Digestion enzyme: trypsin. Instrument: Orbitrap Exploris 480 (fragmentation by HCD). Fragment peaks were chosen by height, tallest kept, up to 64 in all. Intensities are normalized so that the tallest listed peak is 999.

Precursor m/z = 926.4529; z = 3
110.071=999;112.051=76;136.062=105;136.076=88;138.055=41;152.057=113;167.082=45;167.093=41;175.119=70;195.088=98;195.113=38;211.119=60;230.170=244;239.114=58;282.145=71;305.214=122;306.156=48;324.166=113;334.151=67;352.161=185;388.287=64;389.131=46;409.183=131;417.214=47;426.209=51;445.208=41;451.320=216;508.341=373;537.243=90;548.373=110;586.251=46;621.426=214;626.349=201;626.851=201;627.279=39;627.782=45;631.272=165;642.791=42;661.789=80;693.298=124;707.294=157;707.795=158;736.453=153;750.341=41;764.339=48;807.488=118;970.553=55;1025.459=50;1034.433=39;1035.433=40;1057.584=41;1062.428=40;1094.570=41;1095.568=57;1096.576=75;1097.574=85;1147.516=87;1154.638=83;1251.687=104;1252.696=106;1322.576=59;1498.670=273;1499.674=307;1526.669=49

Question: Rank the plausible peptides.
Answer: (ac)-ATHGQTC(cam)ARPMC(cam)IPPSYADLGK(tmtpro) (0.99)

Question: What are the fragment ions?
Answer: 110.07 (imm. H); 508.34 (y2); 1499.67 (a13 13C); 1498.67 (a13); 451.32 (y1); 621.43 (y3); 626.85 (y9++ 13C); 626.35 (y9++); 352.16 (b3); 631.27 (PPSYAD internal); 707.80 (b12++ 13C); 707.29 (b12++); 736.45 (y4); 409.18 (b4); 305.21 (whole tag); 807.49 (y5); 324.17 (a3); 1252.70 (y9 13C); 1251.69 (y9); 195.09 (HG internal); 537.24 (b5); 136.08 (imm. Y); 1154.64 (y8); 282.15 (PPS internal); 334.15 (b3-H2O); 211.12 (TH-CO internal); 239.11 (TH internal); 970.55 (y6); 1025.46 (b9); 1526.67 (b13); 389.13 (PMC(cam) internal); 627.78 (b11++ 13C); 1057.58 (y7); 167.09 (HG-CO internal); 445.21 (PPSY internal); 627.28 (b11++); 195.11 (PP internal)

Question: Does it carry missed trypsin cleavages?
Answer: No missed cleavages.

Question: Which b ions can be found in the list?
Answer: b3, b4, b5, b9, b11, b12 and b13.

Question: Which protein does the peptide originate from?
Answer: Non-selective voltage-gated ion channel VDAC2 (VDAC2, P45880), residues 2 to 23.

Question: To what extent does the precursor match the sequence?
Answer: The calculated value is m/z 926.4546, and the resulting error is -1.8 ppm.